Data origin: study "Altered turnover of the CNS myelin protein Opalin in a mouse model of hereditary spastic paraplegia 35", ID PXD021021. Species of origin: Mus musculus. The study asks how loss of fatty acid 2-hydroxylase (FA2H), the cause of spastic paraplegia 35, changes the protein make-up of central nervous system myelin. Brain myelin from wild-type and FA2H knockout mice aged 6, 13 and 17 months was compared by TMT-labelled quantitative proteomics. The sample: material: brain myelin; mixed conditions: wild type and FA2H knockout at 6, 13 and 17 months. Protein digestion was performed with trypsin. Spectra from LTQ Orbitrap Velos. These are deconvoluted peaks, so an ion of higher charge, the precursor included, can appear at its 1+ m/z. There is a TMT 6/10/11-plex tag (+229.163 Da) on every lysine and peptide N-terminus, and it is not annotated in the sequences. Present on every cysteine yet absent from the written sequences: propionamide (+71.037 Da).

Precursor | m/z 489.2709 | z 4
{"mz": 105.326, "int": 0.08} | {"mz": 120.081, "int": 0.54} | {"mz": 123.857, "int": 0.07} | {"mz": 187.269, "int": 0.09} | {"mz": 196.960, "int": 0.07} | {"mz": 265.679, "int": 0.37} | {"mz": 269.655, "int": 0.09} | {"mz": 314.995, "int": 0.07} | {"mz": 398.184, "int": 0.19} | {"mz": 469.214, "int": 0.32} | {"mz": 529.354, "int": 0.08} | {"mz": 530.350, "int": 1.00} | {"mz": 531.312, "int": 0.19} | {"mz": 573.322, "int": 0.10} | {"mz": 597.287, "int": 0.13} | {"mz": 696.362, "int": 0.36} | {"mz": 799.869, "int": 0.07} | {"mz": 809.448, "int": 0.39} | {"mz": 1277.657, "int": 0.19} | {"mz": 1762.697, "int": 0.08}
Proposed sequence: M[+15.9949]YGVLPWNAFPGK
Match confidence: probable
Mods: oxidation on M1
Explained intensity: 73%
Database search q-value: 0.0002
Protein: Myelin proteolipid protein (Plp1, P60202)
Location: 206-218
Observed mass: 1953.054 Da
Fragment ions: 120.081 Imm-F, 265.679 y3++, 398.184 int. PWN, 530.350 y3, 573.322 y8++, 597.287 b3, 696.362 b4, 809.448 b5, 1277.657 b9